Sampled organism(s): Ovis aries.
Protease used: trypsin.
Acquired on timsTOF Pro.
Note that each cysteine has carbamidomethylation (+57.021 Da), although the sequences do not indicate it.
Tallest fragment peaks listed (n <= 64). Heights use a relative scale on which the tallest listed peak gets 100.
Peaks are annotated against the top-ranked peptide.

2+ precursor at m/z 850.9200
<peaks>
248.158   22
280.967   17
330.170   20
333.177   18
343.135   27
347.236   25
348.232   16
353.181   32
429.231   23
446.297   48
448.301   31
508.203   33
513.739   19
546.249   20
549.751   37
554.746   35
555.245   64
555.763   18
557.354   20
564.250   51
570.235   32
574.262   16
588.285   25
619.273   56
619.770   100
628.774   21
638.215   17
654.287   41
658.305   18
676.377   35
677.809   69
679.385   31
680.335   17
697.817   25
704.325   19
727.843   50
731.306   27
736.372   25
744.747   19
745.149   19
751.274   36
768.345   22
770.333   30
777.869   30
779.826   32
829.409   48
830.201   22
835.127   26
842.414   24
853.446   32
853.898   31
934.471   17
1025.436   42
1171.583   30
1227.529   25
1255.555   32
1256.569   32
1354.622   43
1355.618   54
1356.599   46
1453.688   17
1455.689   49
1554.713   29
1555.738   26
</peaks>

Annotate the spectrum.
- 248.158: y2+
- 429.231: TEVV internal
- 446.297: y4+
- 554.746: b9-H2O++
- 555.245: b9-NH3++
- 619.273: b10-H2O++
- 619.770: b10-NH3++
- 654.287: b5+
- 676.377: y6+
- 677.809: b11++
- 777.869: b13++
- 842.414: precursor-NH3++
- 934.471: y8+
- 1025.436: b8+
- 1255.555: b10+
- 1256.569: b10+ isotope
- 1354.622: b11+
- 1355.618: b11+ isotope
- 1453.688: b12+
- 1554.713: b13+

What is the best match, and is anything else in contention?
[-17.0265]-QERQELEETEVVTK
ID confidence: almost certain, 99%

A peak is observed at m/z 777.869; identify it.
Ion b13++ is the peak at m/z 777.869: the first 13 residues (QERQELEETEVVT), charge 2+.

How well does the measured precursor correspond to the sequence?
Since the calculated m/z is 850.9205, the error works out to -0.6 ppm.

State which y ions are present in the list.
y2, y4, y6 and y8.